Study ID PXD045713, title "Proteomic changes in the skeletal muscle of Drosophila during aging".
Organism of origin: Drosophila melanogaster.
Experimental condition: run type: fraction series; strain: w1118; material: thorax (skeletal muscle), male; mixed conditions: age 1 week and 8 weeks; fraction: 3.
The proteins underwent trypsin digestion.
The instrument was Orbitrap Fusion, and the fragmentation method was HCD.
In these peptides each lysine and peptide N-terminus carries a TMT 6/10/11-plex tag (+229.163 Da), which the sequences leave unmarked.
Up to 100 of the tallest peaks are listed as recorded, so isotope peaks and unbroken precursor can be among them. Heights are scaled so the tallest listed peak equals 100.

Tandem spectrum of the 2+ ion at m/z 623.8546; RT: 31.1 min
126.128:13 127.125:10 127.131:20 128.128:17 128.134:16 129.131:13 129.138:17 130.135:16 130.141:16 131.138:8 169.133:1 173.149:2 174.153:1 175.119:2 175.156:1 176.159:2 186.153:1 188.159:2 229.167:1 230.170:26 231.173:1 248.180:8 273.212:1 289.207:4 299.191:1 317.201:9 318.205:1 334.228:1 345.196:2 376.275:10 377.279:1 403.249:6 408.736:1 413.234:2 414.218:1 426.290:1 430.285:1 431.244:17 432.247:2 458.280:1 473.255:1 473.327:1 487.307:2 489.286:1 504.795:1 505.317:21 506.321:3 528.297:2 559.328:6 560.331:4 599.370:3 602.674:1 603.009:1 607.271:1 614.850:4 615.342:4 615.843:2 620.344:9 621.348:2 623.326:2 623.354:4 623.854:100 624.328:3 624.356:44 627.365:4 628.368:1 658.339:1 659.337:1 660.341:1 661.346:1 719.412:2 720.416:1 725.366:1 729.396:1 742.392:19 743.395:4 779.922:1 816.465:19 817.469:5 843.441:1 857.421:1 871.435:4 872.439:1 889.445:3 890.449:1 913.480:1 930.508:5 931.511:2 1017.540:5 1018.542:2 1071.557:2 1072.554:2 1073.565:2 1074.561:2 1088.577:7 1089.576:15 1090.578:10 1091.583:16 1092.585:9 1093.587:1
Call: SNPVDEK
Probability correct: 99%
Modifications: only the fixed ones; Formula: C48[13C]8H93N11[15N]2O18; Mass error: -1.9 ppm; Bonds covered: 6 of 6; Protein match: BcDNA.LD23634 (BcDNA.LD23634, Q9V3Y5); Neutral mass: 1245.695 Da; Order not fixed by the main ion series: none
Marked peaks: y1 (376.275) | y2 (505.317) | y3 (620.344) | y4 (719.412) | y5 (816.465) | y5++ (408.736) | y6 (930.508) | b1 (317.201) | b2 (431.244) | b3 (528.297) | b4 (627.365) | b5 (742.392) | b6 (871.435) | y2-H2O (487.307) | y6-NH3 (913.480) | b2-H2O (413.234) | b2-NH3 (414.218) | b5-NH3 (725.366) | a1 (289.207) | a2 (403.249) | a4 (599.370) | a6 (843.441) | precursor-H2O++ (614.850) | precursor-NH3++ (615.342) | precursor++ (623.854) | whole tag (230.170) | reporter ion (126.128) | reporter ion (127.125) | reporter ion (127.131) | reporter ion (128.128) | reporter ion (128.134) | reporter ion (129.131) | reporter ion (129.138) | reporter ion (130.135) | reporter ion (130.141) | reporter ion (131.138) | whole tag M+1 (231.173) | b1 M+1 (318.205) | y1 M+1 (377.279) | b2 M+1 (432.247) | y2 M+1 (506.321) | precursor-NH3++ M+1 (615.843) | y3 M+1 (621.348) | precursor++ M+1 (624.356) | b4 M+1 (628.368) | y4 M+1 (720.416) | b5 M+1 (743.395) | y5 M+1 (817.469) | b6 M+1 (872.439) | y6 M+1 (931.511)